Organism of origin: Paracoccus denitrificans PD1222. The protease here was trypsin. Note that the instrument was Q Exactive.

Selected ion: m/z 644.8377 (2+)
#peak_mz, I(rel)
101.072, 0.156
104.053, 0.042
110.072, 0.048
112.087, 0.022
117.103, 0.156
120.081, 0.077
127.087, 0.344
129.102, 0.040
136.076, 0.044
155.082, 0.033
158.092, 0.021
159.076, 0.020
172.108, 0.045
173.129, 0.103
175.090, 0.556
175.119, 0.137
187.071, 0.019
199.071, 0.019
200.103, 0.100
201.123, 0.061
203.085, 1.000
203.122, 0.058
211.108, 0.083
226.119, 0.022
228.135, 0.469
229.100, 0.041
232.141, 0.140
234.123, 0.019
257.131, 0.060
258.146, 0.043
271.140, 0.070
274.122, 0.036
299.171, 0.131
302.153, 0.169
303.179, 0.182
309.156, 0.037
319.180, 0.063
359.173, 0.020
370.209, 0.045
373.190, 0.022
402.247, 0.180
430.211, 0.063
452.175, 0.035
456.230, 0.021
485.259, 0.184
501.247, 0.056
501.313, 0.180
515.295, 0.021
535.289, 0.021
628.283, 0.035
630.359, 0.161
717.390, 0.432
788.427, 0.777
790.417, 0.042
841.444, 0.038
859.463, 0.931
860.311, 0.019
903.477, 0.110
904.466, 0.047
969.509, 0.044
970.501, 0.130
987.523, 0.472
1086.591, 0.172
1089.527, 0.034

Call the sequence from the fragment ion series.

With a charge of 2+, the precursor at m/z 644.8377 amounts to 1287.661 Da as a neutral molecule.

Start at 19.018 (water plus a proton) and follow the y series from the C-terminus:
y1 175.119: +156.101 = R
y2 232.141: +57.022 = G
y3 303.179: +71.038 = A
y4 402.247: +99.068 = V
y5 501.313: +99.066 = V
y6 630.359: +129.046 = E
y7 717.390: +87.031 = S
y8 788.427: +71.037 = A
y9 859.463: +71.036 = A
y10 987.523: +128.060 = Q
y11 1086.591: +99.068 = V
Remainder from the last y ion to MH+: 202.08 = possibly A + M, or D + S, or T + T (order not shown)

Series: b; read from: N-terminus; start: a proton (1.007):
b2 203.085: +202.078 = possibly A + M, or D + S, or T + T (order not shown)
b3 302.153: +99.068 = V
b4 430.211: +128.058 = Q
b5 501.247: +71.036 = A

That gives (202.078 Da)VQAASEVVAGR; these steps do not settle the rest.

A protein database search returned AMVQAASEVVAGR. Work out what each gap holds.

AM accounts for the 202.078 gap (calc. 202.078).
Its calculated mass is 1287.661 Da, and the precursor gives 1287.661.

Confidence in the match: secure, 99%
Explained peaks: imm Q 101.07 | imm M 104.05 | imm R-NH3 112.09 | y1-NH3+ 158.09 | internal-AS 159.08 | internal-QA-CO 172.11 | a2+ 175.09 | y1+ 175.12 | internal-QA 200.10 | b2+ 203.09 | internal-VQ 228.14 | y2+ 232.14 | internal-QAA 271.14 | internal-VQA 299.17 | b3+ 302.15 | y3+ 303.18 | internal-MVQ 359.17 | internal-VQAA 370.21 | y4+ 402.25 | b4+ 430.21 | y10-H2O++ 485.26 | b5+ 501.25 | y5+ 501.31 | y11-NH3++ 535.29 | y6+ 630.36 | y7+ 717.39 | y8+ 788.43 | y9+ 859.46 | y10-H2O+ 969.51 | y10-NH3+ 970.50 | y10+ 987.52 | y11+ 1086.59